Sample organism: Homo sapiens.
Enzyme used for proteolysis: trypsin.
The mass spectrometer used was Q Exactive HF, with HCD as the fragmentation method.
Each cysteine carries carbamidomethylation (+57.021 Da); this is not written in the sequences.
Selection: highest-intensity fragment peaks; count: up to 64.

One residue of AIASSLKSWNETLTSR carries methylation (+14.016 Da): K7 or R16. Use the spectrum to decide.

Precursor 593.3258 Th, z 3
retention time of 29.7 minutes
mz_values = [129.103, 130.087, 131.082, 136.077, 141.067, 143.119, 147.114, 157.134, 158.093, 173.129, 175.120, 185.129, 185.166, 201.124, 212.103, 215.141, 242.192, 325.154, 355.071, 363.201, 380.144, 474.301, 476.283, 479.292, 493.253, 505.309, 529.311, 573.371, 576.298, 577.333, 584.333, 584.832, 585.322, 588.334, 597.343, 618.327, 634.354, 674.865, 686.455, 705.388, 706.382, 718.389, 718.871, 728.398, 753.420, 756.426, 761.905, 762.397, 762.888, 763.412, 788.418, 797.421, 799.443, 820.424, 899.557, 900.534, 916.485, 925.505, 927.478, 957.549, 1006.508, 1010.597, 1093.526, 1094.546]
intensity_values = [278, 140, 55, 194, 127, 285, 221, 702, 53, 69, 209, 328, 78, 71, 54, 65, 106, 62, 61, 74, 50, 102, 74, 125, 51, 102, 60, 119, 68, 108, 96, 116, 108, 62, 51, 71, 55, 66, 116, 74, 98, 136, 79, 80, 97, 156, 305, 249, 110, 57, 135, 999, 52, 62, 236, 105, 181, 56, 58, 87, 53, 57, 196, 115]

Looking at y1 at 175.120, y5 at 577.333 and y9 at 1093.526, the match is with K7, not with R16. So it is K7: AIASSLK(me)SWNETLTSR.

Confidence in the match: probable, 90%
Marked peaks:
ion	m/z
a2	157.134
y1-NH3	158.093
SL-CO internal	173.129
y1	175.120
b2	185.129
SL internal	201.124
TL internal	215.141
y3	363.201
y4	476.283
y5	577.333
y10^2+	618.327
y11^2+	674.865
y6	706.382
y12^2+	718.389
y13^2+	761.905
y14-H2O^2+	788.418
y14^2+	797.421
y7	820.424
y8	1006.508
y9	1093.526